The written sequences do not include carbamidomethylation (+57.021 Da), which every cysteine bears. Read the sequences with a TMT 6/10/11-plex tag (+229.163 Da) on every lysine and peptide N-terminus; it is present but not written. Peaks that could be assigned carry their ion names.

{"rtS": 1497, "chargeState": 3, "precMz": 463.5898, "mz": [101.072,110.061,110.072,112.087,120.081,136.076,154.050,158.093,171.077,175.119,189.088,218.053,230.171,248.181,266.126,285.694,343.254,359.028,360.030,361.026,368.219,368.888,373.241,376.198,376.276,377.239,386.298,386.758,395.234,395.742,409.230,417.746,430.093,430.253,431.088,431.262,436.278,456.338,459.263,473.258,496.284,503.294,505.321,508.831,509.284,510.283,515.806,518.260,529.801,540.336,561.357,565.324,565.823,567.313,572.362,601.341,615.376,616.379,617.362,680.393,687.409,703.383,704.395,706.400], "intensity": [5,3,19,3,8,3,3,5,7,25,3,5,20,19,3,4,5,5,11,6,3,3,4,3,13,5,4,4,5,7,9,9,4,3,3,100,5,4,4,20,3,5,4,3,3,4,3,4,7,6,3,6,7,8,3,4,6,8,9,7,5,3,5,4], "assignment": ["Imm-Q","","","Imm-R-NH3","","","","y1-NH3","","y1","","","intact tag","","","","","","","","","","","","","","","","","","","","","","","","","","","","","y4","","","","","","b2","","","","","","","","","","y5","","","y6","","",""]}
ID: CQPSAITLNR [0.90]
Modifications: only the fixed ones | Molecular formula: C55[13C]4H102N17[15N]O18S | Monoisotopic mass: 1387.7445 Da | Share of listed intensity explained: 16% | Backbone bonds with an ion: 5 of 9 | Source protein: Nuclear protein localization protein 4 homolog (Nploc4, Q9ES54) | Protein positions: 208-217

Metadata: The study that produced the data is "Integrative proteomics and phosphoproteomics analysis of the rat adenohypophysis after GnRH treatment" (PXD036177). This sample is of Rattus norvegicus origin. Conditions of this sample: material: adenohypophysis; multiplexed conditions: negative control and GnRH (gonadorelin) treated. Digestion: trypsin. The instrument in this experiment was Q Exactive HF; ions were fragmented by HCD.